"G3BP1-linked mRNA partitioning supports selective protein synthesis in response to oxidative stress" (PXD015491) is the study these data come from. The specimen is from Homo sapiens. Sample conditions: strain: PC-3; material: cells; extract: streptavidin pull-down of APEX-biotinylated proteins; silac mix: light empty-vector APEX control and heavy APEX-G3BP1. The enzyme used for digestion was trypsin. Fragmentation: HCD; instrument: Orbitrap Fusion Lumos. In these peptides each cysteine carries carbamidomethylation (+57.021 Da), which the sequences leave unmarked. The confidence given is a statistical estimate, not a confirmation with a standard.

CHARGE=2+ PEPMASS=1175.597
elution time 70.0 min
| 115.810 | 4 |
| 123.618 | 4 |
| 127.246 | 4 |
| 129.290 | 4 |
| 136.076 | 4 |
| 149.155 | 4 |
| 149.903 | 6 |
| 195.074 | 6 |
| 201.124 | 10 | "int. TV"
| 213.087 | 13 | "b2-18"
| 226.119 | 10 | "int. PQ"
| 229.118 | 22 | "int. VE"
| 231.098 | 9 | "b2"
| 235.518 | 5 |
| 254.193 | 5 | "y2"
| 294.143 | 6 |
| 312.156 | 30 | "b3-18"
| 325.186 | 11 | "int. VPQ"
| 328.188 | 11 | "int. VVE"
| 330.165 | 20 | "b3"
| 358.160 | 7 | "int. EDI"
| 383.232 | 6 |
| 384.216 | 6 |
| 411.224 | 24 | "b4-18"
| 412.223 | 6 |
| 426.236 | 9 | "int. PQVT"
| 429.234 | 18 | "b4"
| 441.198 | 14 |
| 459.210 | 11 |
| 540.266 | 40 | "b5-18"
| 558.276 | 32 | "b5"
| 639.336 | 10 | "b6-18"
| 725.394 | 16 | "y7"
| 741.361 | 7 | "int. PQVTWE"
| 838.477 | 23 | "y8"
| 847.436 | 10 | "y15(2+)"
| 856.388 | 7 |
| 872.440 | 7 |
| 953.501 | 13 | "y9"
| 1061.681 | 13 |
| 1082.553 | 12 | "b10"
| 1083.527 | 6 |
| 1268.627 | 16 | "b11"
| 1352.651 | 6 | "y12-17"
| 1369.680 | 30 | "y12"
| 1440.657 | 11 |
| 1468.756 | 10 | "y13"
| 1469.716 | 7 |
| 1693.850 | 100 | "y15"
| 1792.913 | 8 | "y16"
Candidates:
1) ETVVEVPQVTWEDIGGLEDVK[+8.0142], probability 99%
Modifications: a heavy SILAC label on K21
Elemental formula: C98[13C]6H164N22[15N]2O37
Calculated monoisotopic mass: 2349.1831 Da
Intensity explained: 79%
Cleavages seen: 13 of 20
Protein match: Transitional endoplasmic reticulum ATPase (VCP, P55072)
Residues: 466-486
Protein's organism: Homo sapiens